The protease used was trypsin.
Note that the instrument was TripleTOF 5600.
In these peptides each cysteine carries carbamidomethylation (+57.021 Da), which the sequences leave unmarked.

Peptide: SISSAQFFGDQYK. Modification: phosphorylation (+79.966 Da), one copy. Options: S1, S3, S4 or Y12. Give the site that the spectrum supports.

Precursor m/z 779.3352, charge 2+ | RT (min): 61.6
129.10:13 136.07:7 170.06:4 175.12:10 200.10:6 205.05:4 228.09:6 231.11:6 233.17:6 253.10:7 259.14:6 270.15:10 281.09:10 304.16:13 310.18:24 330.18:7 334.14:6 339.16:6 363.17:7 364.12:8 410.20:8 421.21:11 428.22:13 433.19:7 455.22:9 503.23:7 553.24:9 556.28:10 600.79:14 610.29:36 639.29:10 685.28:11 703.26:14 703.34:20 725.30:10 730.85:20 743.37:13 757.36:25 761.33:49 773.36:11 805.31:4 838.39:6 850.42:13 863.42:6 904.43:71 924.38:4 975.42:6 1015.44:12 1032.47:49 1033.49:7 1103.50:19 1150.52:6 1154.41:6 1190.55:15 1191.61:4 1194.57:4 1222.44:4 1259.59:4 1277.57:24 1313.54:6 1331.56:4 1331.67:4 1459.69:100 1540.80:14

The fragment evidence, b2 at 281.09, y11++ at 639.29 and y11 at 1277.57, agrees with S1 but not with S3. For y11++ at 639.29, y10 at 1190.55 and y11 at 1277.57, S1 gives a match and placement on S4 gives none. The assignment to S1 agrees with y5 at 610.29, y7 at 904.43 and y8 at 1032.47, while the assignment to Y12 does not. site: S1 | peptide: S[Phospho]ISSAQFFGDQYK.

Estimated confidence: 0.99
Annotation: 310.18 (y2), 610.29 (y5), 757.36 (y6), 904.43 (y7), 1032.47 (y8), 1103.50 (y9), 1190.55 (y10), 1277.57 (y11), 639.29 (y11++), 281.09 (b2), 129.10 (y1-H2O), 421.21 (y3-NH3), 1015.44 (y8-NH3), 1259.59 (y11-H2O), 270.15 (b3-H3PO4), 428.22 (b5-H3PO4), 556.28 (b6-H3PO4), 703.34 (b7-H3PO4), 850.42 (b8-H3PO4), 1150.52 (b11-H3PO4), 253.10 (a2), 200.10 (int(AQ))